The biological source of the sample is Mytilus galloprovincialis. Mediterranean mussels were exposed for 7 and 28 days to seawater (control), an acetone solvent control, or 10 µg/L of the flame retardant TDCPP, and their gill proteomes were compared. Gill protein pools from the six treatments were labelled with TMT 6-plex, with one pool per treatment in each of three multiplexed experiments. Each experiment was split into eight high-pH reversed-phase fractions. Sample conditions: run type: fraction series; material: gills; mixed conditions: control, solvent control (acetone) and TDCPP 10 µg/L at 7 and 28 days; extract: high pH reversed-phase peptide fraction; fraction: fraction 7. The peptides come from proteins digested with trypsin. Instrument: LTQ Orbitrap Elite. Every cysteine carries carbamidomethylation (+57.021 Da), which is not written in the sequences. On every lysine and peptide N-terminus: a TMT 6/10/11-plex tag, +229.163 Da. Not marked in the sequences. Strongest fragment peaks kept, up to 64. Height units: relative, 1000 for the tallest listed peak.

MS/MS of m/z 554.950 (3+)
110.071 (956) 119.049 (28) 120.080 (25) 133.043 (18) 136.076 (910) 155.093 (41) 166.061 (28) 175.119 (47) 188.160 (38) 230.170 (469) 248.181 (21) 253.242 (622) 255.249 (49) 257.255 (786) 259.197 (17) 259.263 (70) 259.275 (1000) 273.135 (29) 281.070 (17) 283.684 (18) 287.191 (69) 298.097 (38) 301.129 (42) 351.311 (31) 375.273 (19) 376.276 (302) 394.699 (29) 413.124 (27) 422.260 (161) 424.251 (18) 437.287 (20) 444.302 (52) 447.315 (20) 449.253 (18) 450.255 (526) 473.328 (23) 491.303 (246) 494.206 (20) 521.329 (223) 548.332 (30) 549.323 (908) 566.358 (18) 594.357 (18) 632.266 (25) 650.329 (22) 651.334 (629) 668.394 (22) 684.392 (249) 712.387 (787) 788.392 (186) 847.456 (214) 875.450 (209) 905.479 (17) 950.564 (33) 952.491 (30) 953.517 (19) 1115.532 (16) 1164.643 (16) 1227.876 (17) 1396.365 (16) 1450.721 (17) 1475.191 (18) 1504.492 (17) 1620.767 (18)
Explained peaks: 110.07: immonium H, 133.04: immonium C(cam), 136.08: immonium Y, 230.17: whole tag, 259.20: a1, 273.14: internal-YH-CO, 287.19: b1, 298.10: internal-HC, 301.13: internal-YH, 376.28: y1, 394.70: y4(2+), 413.12: internal-HCD, 422.26: a2, 450.26: b2, 491.30: y2, 521.33: a3, 549.32: b3, 651.33: y3, 684.39: a4, 712.39: b4, 788.39: y4, 847.46: a5, 875.45: b5
Potential peptides:
1) GYVYYHCDK [near certain, 99%]
PTMs: only the fixed ones | Theoretical neutral mass: 1661.8278 Da | Matched intensity: 68% | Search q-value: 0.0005 | Protein: Winged helix-turn-helix domain-containing protein (MGAL_10B088903, A0A8B6G020) | Order not shown by the fragments: none